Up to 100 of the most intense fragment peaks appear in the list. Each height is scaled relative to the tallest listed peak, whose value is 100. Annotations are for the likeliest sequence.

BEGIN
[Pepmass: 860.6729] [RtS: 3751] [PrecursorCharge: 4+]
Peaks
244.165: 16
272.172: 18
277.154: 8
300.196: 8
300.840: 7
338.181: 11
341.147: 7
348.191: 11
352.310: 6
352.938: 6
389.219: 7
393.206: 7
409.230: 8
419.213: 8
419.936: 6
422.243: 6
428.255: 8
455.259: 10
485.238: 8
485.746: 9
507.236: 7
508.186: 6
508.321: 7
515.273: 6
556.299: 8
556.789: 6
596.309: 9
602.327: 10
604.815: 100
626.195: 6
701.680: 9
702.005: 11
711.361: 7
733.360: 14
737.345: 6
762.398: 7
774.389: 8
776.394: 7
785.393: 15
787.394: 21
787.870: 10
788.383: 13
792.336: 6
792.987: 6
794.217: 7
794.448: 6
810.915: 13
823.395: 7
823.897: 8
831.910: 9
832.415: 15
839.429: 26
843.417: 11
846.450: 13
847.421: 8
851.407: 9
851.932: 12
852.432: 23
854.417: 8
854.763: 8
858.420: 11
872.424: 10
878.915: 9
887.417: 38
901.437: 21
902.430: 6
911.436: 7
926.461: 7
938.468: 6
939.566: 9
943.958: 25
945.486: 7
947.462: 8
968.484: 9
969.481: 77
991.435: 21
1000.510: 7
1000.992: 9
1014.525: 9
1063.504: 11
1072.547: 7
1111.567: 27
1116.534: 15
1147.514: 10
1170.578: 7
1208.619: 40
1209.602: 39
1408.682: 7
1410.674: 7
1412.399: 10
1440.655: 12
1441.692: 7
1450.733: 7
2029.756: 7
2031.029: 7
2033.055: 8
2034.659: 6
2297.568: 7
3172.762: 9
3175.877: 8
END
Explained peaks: 244.165 is y(2)+ +PK, 455.259 is y(4)+ +PN, 556.299 is y(5)+ +T, 787.394 is y(8)+ +GSS, 901.437 is y(9)+ +N, 1014.525 is y(10)+ +I, 1111.567 is y(11)+ +P, 1208.619 is y(12)+ +P, 604.815 is y(12)++, 1440.655 is y(14)+ +CE, 945.486 is y(26)+++, 787.870 is b(13)++, 823.395 is b(14)++ +A, 887.417 is b(15)++ +Q, 943.958 is b(16)++ +L, 1000.510 is b(17)++ +I, 701.680 is b(18)+++ +C, 1116.534 is b(19)++ +E, 596.309 is y(12)-NH3++, 1408.682 is y(26)-H2O++, 878.915 is b(15)-NH3++, 341.147 is PEN internal, 422.243 is PPIN internal, 823.897 is b(14)++ 13C
Candidate: NSEKFEKPENEIEAQLICEPPINGSSTPNPK (99%)
Chemical formula: C148H235N39O53S | Bond coverage: 15 of 30 | Protein's organism: Homo sapiens

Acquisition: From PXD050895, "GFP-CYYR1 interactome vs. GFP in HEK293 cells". The sample originates from Homo sapiens. Recorded for this sample: strain: HEK293; material: cell lysate; extract: GFP-Trap affinity pull-down. Digestion enzyme: trypsin. Data were collected with HCD fragmentation on Q Exactive HF-X.